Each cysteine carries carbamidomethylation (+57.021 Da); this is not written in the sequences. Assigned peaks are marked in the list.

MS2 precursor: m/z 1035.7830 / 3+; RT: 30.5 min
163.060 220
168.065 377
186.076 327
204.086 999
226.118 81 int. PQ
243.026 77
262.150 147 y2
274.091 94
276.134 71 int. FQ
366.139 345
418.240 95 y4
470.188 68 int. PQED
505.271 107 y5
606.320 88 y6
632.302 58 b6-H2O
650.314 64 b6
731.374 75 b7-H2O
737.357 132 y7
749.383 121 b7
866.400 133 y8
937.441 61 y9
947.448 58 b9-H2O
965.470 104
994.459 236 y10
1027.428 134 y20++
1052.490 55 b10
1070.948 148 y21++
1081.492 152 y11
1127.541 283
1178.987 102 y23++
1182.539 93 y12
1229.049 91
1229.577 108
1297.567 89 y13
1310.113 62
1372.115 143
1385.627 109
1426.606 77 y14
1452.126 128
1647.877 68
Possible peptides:
1. STFQSVVSESPQEDSAEDTSGAEMTSGVSR (99%)
Chemical formula: C124H197N35O56S | Theoretical neutral mass: 3104.3364 Da | Bond coverage: 16 of 29 | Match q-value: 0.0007

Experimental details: The peptides result from digestion with trypsin. Which fragmentation method? HCD.